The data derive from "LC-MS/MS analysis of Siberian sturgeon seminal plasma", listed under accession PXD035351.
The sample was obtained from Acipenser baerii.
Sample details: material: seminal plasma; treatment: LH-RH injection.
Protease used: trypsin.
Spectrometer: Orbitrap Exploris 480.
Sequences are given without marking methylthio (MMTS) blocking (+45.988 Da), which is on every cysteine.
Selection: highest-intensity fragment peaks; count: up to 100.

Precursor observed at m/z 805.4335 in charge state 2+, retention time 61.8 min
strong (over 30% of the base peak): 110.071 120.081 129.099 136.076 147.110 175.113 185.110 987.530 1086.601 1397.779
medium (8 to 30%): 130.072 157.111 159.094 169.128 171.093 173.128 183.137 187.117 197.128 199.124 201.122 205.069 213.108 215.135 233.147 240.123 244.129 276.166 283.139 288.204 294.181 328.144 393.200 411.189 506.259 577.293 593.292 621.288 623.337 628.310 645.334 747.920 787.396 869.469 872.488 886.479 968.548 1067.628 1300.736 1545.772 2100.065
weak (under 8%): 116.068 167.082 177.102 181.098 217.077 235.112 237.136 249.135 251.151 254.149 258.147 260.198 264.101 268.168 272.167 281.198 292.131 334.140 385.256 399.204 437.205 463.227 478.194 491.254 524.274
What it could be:
1. DPPTLVTLQPMEIR 0.99
Modified residues: none
Matched intensity: 25%
Bonds covered: 9 of 13
Protein match: Alpha-mannosidase (MAN2B1, A0AAD8CP13)
Specificity: one end was not made by the enzyme
Order not shown by the fragments: L8-Q9, P10-E12, I13-R14
Peak identities: 288.204 y2 +IR, 645.334 y5 +PME, 886.479 y7 +LQ, 987.530 y8 +T, 1086.601 y9 +V, 1300.736 y11 +TL, 1397.779 y12 +P, 747.920 y13(2+) +P, 411.189 b4, 524.274 b5 +L, 623.337 b6 +V, 628.310 y5-17, 869.469 y7-17, 292.131 b3-18, 506.259 b5-18